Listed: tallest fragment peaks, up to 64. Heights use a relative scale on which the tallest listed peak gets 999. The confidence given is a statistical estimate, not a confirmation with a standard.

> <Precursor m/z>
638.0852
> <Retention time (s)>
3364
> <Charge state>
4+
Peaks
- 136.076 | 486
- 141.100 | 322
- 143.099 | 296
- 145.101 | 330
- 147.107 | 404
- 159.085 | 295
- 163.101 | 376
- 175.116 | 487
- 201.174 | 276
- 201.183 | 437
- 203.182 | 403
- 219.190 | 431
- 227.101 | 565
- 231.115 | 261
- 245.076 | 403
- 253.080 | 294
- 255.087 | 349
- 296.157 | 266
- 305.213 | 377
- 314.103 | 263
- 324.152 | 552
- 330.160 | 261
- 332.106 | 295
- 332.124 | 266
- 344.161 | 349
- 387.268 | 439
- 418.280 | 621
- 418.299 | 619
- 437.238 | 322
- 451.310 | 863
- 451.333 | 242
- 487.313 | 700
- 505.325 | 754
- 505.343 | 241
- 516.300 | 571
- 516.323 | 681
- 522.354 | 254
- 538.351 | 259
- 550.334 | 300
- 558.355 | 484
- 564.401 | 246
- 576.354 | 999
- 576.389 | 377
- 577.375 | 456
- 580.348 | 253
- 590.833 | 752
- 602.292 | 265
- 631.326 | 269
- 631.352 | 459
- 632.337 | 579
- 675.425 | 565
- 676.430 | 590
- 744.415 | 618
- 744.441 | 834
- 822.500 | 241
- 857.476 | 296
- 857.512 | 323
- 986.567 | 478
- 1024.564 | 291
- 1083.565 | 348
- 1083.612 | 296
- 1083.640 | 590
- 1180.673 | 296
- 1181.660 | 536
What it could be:
* [iTRAQ8plex]-ISAVFSDESEPPEILDEVLR (99%)
Formula: C106[13C]7H181N26[15N]O39
Monoisotopic mass: 2548.3215 Da
Measured neutral mass: 2548.312 Da
Fragment ions:
m/z 576.354: b3
m/z 505.325: b2
m/z 590.833: y10^2
m/z 487.313: b2-H2O
m/z 516.323: y4
m/z 418.299: b1
m/z 744.415: y6
m/z 675.425: b4
m/z 175.116: y1
m/z 558.355: b3-H2O
m/z 986.567: y8
m/z 631.352: y5
m/z 387.268: y3
m/z 305.213: whole tag
m/z 857.512: y7
m/z 437.238: internal PPEI
m/z 1083.612: y9
m/z 1180.673: y10
m/z 1024.564: b7
m/z 822.500: b5

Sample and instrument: The sample was prepared from Arachis hypogaea. Recorded for this sample: run type: fraction series; material: shell; extract: high-pH reversed-phase peptide fraction; itraq channels: mixed treatment conditions. Digestion of the proteins employed trypsin. Recorded on TripleTOF 5600.